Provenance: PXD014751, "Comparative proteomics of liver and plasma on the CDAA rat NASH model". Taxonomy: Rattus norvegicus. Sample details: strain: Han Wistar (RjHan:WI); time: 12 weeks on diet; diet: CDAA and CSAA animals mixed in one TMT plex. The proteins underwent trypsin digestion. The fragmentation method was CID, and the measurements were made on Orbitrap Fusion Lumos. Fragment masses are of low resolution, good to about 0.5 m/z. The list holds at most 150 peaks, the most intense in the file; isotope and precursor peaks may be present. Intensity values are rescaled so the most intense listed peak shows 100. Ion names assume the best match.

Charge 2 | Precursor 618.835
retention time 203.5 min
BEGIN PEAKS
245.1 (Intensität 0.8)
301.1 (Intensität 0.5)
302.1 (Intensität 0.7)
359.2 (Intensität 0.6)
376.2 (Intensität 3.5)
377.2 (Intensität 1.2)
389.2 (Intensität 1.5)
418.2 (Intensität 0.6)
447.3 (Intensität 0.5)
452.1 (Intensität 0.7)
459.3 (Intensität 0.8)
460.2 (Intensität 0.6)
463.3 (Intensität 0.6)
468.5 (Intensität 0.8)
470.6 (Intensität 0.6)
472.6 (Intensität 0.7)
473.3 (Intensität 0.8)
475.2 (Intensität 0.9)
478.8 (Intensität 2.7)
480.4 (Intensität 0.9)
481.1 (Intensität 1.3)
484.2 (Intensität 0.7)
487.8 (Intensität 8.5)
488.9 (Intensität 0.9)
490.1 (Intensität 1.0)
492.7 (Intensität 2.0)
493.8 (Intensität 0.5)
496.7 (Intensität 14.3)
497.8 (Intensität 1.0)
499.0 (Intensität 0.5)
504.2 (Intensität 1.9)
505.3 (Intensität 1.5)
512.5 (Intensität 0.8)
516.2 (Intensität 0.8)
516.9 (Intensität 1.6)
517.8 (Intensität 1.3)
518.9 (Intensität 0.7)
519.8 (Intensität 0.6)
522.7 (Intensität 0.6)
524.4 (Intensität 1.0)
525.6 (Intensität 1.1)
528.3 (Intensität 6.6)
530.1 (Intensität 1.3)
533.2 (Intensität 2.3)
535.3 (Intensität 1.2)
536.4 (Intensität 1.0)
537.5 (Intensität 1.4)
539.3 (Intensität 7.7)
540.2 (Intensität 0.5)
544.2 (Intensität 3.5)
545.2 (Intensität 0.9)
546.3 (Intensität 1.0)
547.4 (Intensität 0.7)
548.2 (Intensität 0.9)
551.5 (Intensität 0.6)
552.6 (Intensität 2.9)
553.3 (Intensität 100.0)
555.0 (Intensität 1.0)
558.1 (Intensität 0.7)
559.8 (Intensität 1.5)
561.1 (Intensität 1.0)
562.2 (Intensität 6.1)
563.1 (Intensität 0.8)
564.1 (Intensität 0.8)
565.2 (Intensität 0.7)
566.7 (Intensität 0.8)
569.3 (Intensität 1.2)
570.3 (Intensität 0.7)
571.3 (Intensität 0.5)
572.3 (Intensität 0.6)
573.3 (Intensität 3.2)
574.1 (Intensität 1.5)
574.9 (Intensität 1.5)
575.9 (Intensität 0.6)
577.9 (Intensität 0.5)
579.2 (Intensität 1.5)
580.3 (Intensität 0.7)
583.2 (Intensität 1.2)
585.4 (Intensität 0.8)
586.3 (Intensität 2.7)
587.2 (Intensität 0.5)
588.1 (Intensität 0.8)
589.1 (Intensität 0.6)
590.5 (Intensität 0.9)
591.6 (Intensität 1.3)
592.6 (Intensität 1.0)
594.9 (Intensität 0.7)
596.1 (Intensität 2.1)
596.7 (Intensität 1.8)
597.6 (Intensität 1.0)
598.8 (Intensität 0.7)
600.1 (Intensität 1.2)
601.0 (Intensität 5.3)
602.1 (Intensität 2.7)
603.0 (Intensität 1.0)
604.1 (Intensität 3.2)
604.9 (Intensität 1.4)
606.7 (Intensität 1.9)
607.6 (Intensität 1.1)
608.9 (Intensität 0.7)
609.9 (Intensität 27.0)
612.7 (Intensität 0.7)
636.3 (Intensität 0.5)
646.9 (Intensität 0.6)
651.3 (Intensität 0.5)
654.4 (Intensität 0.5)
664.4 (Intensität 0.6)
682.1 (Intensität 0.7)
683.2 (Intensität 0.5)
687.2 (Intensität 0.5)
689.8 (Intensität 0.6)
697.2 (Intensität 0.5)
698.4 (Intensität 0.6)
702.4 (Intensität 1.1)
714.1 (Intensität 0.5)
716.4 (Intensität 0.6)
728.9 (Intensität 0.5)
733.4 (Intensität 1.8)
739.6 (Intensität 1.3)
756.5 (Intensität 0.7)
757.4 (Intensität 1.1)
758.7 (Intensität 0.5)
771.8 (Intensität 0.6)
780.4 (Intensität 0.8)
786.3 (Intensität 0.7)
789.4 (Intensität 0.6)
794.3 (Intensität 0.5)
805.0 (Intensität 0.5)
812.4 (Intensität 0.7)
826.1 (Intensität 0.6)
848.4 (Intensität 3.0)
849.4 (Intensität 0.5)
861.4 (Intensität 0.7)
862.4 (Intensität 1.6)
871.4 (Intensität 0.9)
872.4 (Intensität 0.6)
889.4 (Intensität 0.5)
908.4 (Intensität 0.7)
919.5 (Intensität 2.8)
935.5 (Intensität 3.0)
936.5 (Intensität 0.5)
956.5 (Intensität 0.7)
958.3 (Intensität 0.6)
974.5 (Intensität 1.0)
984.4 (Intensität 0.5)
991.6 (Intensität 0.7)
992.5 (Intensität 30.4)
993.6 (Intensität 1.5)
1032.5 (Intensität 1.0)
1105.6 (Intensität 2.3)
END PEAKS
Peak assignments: b3 +[TMT6plex]-VQE = 586.3; b5 +FD = 848.4; b6 +S = 935.5; b7 +G = 992.5; b8 +L = 1105.6; p-18^2 = 609.9; b3 iso1 = 587.2; b5 iso1 = 849.4; b6 iso1 = 936.5; b7 iso1 = 993.6
Call: [TMT6plex]-VQEFDSGLL, probability 99%
Modifications: a TMT 6/10/11-plex tag on the N-terminus; Share of listed intensity explained: 20%; Bonds covered: 5 of 8; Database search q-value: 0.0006; Species: Rattus norvegicus; Neutral mass: 1235.655 Da; Cleavage: one end was not made by the enzyme; Order not fixed by the main ion series: V1-E3, F4-D5